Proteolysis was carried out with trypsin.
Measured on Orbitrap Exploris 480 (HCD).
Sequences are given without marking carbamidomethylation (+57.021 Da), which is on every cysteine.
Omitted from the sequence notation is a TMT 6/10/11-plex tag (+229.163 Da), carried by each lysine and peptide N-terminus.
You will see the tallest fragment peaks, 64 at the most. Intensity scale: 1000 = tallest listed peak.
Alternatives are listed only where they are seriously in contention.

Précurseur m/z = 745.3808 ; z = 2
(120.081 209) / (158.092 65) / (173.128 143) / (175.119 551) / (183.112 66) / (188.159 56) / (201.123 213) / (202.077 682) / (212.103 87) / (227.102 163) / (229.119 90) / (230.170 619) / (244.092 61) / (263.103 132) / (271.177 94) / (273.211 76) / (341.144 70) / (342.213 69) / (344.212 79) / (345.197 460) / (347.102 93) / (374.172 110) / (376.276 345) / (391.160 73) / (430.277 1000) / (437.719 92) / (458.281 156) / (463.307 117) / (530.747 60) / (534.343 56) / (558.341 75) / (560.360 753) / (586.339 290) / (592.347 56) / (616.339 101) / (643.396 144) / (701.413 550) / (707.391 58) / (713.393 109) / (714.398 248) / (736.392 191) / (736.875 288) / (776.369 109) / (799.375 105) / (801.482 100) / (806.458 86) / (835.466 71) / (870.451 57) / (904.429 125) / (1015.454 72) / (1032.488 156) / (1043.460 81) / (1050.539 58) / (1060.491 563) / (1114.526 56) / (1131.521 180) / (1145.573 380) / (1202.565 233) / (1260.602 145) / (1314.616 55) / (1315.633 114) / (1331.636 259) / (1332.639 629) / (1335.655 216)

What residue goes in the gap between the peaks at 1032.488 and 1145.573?
For a gap of 113.085, the match is leucine or isoleucine (L/I), with residue mass 113.084.

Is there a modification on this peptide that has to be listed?
The answer is no.

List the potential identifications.
1. DLQQCADAAIR, highly likely

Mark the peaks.
158.092 -> y1-NH3 | 175.119 -> y1 | 230.170 -> whole tag | 271.177 -> y2-NH3 | 342.213 -> y3-NH3 | 345.197 -> b1 | 347.102 -> int(CAD) | 430.277 -> y4 | 458.281 -> b2 | 558.341 -> a3 | 586.339 -> b3 | 616.339 -> y6 | 714.398 -> b4 | 736.875 -> p-NH3++ | 776.369 -> y7 | 904.429 -> y8 | 1015.454 -> y9-NH3 | 1032.488 -> y9 | 1043.460 -> b7-NH3 | 1060.491 -> b7 | 1131.521 -> b8 | 1145.573 -> y10 | 1202.565 -> b9

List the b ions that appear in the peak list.
b1, b2, b3, b4, b7, b8 and b9.

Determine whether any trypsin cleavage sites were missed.
No missed sites.